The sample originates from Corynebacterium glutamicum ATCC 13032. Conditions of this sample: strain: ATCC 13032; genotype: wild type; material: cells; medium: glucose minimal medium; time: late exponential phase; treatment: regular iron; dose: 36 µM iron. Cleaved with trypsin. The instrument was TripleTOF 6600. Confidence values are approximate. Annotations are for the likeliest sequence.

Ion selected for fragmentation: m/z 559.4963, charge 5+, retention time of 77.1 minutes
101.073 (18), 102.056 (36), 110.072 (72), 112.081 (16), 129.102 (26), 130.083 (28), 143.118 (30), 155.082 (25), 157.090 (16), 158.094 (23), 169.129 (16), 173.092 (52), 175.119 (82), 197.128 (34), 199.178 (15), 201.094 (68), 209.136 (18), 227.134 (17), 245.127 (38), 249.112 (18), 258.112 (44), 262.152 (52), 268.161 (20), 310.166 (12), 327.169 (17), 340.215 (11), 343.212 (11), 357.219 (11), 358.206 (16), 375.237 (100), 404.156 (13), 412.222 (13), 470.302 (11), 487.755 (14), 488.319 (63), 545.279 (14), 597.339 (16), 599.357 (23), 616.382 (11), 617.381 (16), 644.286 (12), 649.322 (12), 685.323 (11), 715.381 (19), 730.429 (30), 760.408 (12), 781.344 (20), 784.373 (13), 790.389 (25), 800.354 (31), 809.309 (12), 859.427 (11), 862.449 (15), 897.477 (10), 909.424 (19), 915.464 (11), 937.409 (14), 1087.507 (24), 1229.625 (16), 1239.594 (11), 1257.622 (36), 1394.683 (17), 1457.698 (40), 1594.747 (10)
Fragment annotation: 102.056: E immonium; 110.072: H immonium; 158.094: y1-NH3; 173.092: a2; 175.119: y1; 245.127: y2-NH3; 258.112: b3; 262.152: y2; 357.219: y3-H2O; 358.206: y3-NH3; 375.237: y3; 470.302: y4-H2O; 488.319: y4; 599.357: y5-NH3; 616.382: y5; 730.429: y6; 897.477: b9-H2O; 915.464: b9; 1457.698: b13; 1594.747: b14
Best hit: AEGLSSIKEFEEHHVVATVNQLLSR
Probability correct: 90%
Formula: C122H197N35O40
Mass error: -0.2 ppm
Matched intensity: 47%
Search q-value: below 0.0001
Protein match: Carbonic anhydrase (Cgl2670, Q8NMA8)
Position in protein: 147-171
Observed mass: 2792.445 Da